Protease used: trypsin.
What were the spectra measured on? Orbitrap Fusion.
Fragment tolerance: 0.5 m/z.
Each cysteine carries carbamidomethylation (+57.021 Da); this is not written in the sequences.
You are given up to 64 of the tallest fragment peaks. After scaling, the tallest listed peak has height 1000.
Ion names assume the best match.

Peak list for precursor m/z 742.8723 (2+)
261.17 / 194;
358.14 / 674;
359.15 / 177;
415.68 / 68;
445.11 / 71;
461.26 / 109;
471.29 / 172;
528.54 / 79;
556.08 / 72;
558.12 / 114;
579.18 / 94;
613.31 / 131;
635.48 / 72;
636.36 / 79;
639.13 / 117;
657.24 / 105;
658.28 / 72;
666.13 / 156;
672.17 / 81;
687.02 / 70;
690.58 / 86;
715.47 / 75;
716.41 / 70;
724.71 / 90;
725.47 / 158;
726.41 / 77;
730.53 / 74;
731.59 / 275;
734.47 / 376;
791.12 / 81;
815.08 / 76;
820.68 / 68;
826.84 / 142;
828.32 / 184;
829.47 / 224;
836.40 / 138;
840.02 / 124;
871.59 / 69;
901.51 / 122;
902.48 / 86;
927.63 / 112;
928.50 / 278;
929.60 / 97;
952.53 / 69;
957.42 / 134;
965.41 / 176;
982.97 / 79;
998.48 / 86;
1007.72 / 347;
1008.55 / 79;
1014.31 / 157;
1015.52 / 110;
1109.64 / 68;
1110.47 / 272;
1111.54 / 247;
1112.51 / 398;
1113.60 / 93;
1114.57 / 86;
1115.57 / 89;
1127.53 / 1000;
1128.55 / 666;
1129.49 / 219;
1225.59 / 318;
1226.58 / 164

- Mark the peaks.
  y2 +NK 261.17
y3 +P 358.14
y4 +I 471.29
y7 +NWG 828.32
y8 +V 927.63
b4 445.11
b5 +I 558.12
b6 +V 657.24
b8 +NW 957.42
b9 +G 1014.31
b10 +I 1127.53
b10-H2O 1109.64
b10-NH3 1110.47
y3 13C 359.15
b10 13C 1128.55

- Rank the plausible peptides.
  * DVDDIVNWGIPNK (very high)